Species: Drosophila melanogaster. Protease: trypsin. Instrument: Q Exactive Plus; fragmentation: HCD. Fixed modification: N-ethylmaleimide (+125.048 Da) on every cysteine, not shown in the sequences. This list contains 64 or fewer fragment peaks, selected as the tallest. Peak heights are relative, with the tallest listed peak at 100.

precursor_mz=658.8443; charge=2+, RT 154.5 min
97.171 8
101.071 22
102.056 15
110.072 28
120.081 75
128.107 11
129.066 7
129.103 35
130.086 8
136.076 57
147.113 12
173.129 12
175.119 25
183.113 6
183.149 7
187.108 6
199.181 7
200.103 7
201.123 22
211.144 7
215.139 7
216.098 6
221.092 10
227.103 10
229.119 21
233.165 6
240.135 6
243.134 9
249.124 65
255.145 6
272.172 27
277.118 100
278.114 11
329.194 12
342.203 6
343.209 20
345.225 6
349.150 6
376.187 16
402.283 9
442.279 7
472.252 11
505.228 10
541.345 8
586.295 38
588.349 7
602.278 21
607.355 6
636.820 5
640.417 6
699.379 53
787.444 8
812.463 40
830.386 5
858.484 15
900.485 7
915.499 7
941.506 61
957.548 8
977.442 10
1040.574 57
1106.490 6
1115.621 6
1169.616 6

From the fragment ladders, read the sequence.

Precursor record: m/z 658.8443 | charge 2+ | neutral mass 1315.674 Da.

y series, read from the C-terminus, starting from water plus a proton (19.018):
y1 175.119: +156.101 = R
y2 272.172: +97.053 = P
y3 343.209: +71.037 = A
y4 472.252: +129.043 = E
y5 586.295: +114.043 = N
y6 699.379: +113.084 = L/I
y7 812.463: +113.084 = L/I
y8 941.506: +129.043 = E
y9 1040.574: +99.068 = V
y10 1169.616: +129.042 = E
Last y ion to MH+: 147.07 = F

b series, N-terminal end first, starting from the mass of a proton (1.007):
b2 277.118: +276.111 = perhaps E + F (order unknown)
b3 376.187: +99.069 = V
b4 505.228: +129.041 = E

Match: FEVELLNEAPR, calculated mass 1315.677 Da. The ladders do not distinguish L from I.

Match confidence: confident, 99%
Peak annotations: b2 277.118; F immonium 120.081; a2 249.124; y8 941.506; y9 1040.574; y6 699.379; y7 812.463; y5 586.295; y2 272.172; y1 175.119; int EV-CO 201.123; int EV 229.119; y3 343.209; b3 376.187; E immonium 102.056; y4 472.252; b4 505.228; int EL 243.134; int EL-CO 215.139; y2-NH3 255.145; int VEL 342.203; y10 1169.616